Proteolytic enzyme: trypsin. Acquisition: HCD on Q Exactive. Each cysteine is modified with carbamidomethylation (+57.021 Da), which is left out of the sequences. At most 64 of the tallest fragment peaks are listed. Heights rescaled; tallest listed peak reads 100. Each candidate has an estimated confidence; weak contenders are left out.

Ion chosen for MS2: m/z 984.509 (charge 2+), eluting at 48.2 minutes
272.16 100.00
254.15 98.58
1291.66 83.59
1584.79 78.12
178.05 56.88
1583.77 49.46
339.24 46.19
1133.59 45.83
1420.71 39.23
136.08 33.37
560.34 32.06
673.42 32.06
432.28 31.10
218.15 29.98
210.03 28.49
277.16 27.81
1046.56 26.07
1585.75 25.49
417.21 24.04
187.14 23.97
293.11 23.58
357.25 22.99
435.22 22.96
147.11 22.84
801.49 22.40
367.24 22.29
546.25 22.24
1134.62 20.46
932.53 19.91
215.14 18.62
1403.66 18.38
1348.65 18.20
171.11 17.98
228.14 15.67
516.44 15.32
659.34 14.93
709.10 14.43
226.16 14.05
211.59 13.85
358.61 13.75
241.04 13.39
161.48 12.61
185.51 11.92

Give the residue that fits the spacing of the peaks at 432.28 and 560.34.
Gap of 128.06 observed, consistent with residue mass 128.06 for glutamine (Q).

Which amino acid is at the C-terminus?
It is lysine (K).

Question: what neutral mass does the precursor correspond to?
1967.003 Da, i.e. (m/z − 1.00728) × 2.

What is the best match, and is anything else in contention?
IGTIYEGTSNMQLQTIAK
Conf.: 0.99
Other candidates: -

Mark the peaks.
y1 +K 147.11; y2 +A 218.15; y4 +TI 432.28; y5 +Q 560.34; y6 +L 673.42; y7 +Q 801.49; y8 +M 932.53; y9 +N 1046.56; y10 +S 1133.59; y12 +GT 1291.66; y13 +E 1420.71; y14 +Y 1583.77; b2 +IG 171.11; b3 +T 272.16; y13-NH3 1403.66; b3-H2O 254.15; b4-H2O 367.24; b6-H2O 659.34; int TI-CO 187.14; int TI 215.14; int IY 277.16; int YE 293.11; int GTIY 435.22; immonium Y 136.08; y14 13C 1584.79

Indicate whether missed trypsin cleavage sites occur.
None present.

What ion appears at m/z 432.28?
m/z 432.28 is identified as y4, representing the last 4 residues (TIAK), charge 1+.

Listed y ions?
y1, y2, y4, y5, y6, y7, y8, y9, y10, y12, y13 and y14.

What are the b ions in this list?
b2 and b3.